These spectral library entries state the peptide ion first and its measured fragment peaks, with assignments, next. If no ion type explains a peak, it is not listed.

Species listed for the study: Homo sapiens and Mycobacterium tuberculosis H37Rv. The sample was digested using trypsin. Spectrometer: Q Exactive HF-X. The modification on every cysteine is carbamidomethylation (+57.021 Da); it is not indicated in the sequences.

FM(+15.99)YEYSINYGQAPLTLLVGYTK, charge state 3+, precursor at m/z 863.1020
<peak mz="101.071" i="21"/> <imm. Q>
<peak mz="102.055" i="10"/> <imm. E>
<peak mz="120.081" i="91"/> <imm. F>
<peak mz="129.102" i="54"/> <y1-H2O+>
<peak mz="130.086" i="9"/> <y1-NH3+>
<peak mz="136.076" i="100"/> <imm. Y>
<peak mz="147.113" i="15"/> <y1+>
<peak mz="173.128" i="12"/> <internal SI-CO>
<peak mz="183.149" i="26"/> <internal PL-CO>
<peak mz="186.087" i="10"/> <internal GQ>
<peak mz="200.103" i="20"/> <internal QA>
<peak mz="201.123" i="14"/> <internal SI>
<peak mz="211.144" i="16"/> <internal PL>
<peak mz="221.092" i="7"/> <internal YG>
<peak mz="248.160" i="9"/> <y2+>
<peak mz="250.118" i="10"/> <internal NY-CO>
<peak mz="270.181" i="10"/> <internal LVG>
<peak mz="278.113" i="10"/> <internal NY>
<peak mz="294.181" i="11"/> <internal PLT-H2O>
<peak mz="295.111" i="21"/> <b2+>
<peak mz="312.191" i="11"/> <internal PLT>
<peak mz="349.150" i="9"/> <internal YGQ>
<peak mz="425.276" i="10"/> <internal PLTL>
<peak mz="458.175" i="9"/> <b3+>
<peak mz="468.245" i="24"/> <y4+>
<peak mz="538.360" i="10"/> <internal PLTLL>
<peak mz="552.836" i="7"/> <y10++>
<peak mz="567.313" i="19"/> <y5+>
<peak mz="587.216" i="12"/> <b4+>
<peak mz="680.399" i="16"/> <y6+>
<peak mz="750.279" i="7"/> <b5+>
<peak mz="793.483" i="9"/> <y7+>
<peak mz="819.300" i="7"/> <b6-H2O+>
<peak mz="837.311" i="7"/> <b6+>
<peak mz="894.528" i="22"/> <y8+>
<peak mz="1007.614" i="9"/> <y9+>
<peak mz="1064.438" i="7"/> <b8+>
<peak mz="1104.666" i="63"/> <y10+>
<peak mz="1175.706" i="13"/> <y11+>
<peak mz="1360.782" i="6"/> <y13+>
Confidence: firm

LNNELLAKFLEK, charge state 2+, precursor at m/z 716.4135
<peak mz="102.055" i="15"/> <imm. E>
<peak mz="120.081" i="65"/> <imm. F>
<peak mz="129.102" i="100"/> <y1-H2O+>
<peak mz="130.086" i="23"/> <y1-NH3+>
<peak mz="147.113" i="39"/> <y1+>
<peak mz="200.139" i="10"/> <a2+>
<peak mz="211.108" i="9"/> <b2-NH3+>
<peak mz="228.134" i="28"/> <b2+>
<peak mz="258.144" i="14"/> <y2-H2O+>
<peak mz="276.155" i="10"/> <y2+>
<peak mz="357.178" i="8"/> <internal NEL>
<peak mz="471.218" i="10"/> <b4+>
<peak mz="536.307" i="15"/> <y4+>
<peak mz="664.404" i="10"/> <y5+>
<peak mz="735.442" i="18"/> <y6+>
<peak mz="848.524" i="20"/> <y7+>
<peak mz="961.606" i="17"/> <y8+>
<peak mz="1204.706" i="10"/> <y10+>
Confidence: firm

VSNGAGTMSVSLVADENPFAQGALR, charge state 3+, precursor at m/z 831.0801
<peak mz="101.071" i="12"/> <imm. Q>
<peak mz="102.055" i="11"/> <imm. E>
<peak mz="104.053" i="18"/> <imm. M>
<peak mz="120.081" i="73"/> <imm. F>
<peak mz="143.118" i="9"/> <internal VA-CO>
<peak mz="159.113" i="8"/> <a2+>
<peak mz="171.113" i="9"/> <internal VA>
<peak mz="173.128" i="74"/> <internal SL-CO>
<peak mz="175.119" i="27"/> <y1+>
<peak mz="187.071" i="9"/> <internal AD>
<peak mz="187.107" i="9"/> <b2+>
<peak mz="201.123" i="28"/> <internal SL>
<peak mz="217.133" i="11"/> <internal PF-CO>
<peak mz="226.082" i="7"/> <internal EN-H2O>
<peak mz="233.095" i="7"/> <internal TM>
<peak mz="244.093" i="9"/> <internal EN>
<peak mz="245.077" i="10"/> <internal DE>
<peak mz="245.128" i="8"/> <internal PF>
<peak mz="286.139" i="7"/> <internal VAD>
<peak mz="288.202" i="8"/> <y2+>
<peak mz="341.145" i="7"/> <b4-NH3+>
<peak mz="416.261" i="25"/> <y4+>
<peak mz="430.243" i="21"/> <y8++>
<peak mz="544.320" i="18"/> <y5+>
<peak mz="615.356" i="31"/> <y6+>
<peak mz="762.426" i="18"/> <y7+>
<peak mz="787.337" i="6"/> <b9-H2O+>
<peak mz="859.477" i="100"/> <y8+>
<peak mz="973.435" i="7"/> <b11-H2O+>
<peak mz="973.528" i="30"/> <y9+>
<peak mz="1085.542" i="7"/> <y10-NH3+>
<peak mz="1086.529" i="7"/> <b12-H2O+>
<peak mz="1102.564" i="12"/> <y10+>
<peak mz="1217.589" i="21"/> <y11+>
<peak mz="1288.626" i="30"/> <y12+>
<peak mz="1387.698" i="7"/> <y13+>
Confidence: firm

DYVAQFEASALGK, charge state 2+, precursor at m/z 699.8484
<peak mz="101.071" i="11"/> <imm. Q>
<peak mz="102.055" i="6"/> <imm. E>
<peak mz="120.081" i="49"/> <imm. F>
<peak mz="129.102" i="46"/> <y1-H2O+>
<peak mz="130.086" i="13"/> <y1-NH3+>
<peak mz="136.075" i="100"/> <imm. Y>
<peak mz="143.118" i="7"/> <internal VA-CO>
<peak mz="147.112" i="18"/> <y1+>
<peak mz="171.113" i="6"/> <internal VA>
<peak mz="204.134" i="10"/> <y2+>
<peak mz="251.102" i="66"/> <a2+>
<peak mz="279.097" i="55"/> <b2+>
<peak mz="378.165" i="20"/> <b3+>
<peak mz="388.255" i="7"/> <y4+>
<peak mz="475.286" i="10"/> <y5+>
<peak mz="546.326" i="9"/> <y6+>
<peak mz="675.369" i="9"/> <y7+>
<peak mz="822.435" i="22"/> <y8+>
<peak mz="933.469" i="7"/> <y9-NH3+>
<peak mz="950.500" i="9"/> <y9+>
<peak mz="1021.531" i="23"/> <y10+>
Confidence: firm